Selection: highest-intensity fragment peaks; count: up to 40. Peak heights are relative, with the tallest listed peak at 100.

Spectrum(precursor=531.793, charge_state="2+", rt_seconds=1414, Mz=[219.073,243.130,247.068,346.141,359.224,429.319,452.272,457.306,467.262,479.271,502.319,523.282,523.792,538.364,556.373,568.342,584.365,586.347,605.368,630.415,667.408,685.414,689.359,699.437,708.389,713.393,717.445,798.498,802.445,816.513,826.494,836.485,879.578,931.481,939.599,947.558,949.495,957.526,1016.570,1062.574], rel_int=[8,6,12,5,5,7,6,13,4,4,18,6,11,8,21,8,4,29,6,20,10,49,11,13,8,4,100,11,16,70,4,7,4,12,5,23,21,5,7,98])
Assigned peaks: y4 (502.32); y5 (630.42); y6 (717.45); y6 2+ (359.22); y7 (816.51); y8 (947.56); b3 (346.14); b6 (689.36); b7 (802.45); b8 (931.48); y2-H2O (243.13); y6-H2O (699.44); y7-H2O (798.50); prec-NH3 2+ (523.28); prec (1062.57); int. SKKL (457.31)
ID: DMVSKKLEL [very high, 99%]
Modifications: none
Chemical formula: C46H83N11O15S
Backbone bonds with an ion: 8 of 8
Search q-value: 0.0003
From protein: Neutrophil cytosol factor 2 (NCF2, P19878)
Location: 377-385
Species: Homo sapiens
Stretches of unproven order: none

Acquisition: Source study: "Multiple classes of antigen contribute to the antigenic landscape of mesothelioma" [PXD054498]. Derived from Homo sapiens. Experimental condition: material: pleural effusion cells; clinical group: epithelioid malignant pleural mesothelioma; extract: HLA class I peptides (W6/32 immunoprecipitation). Digestion enzyme: none used. Analysis was carried out on Bruker Daltonics timsTOF series.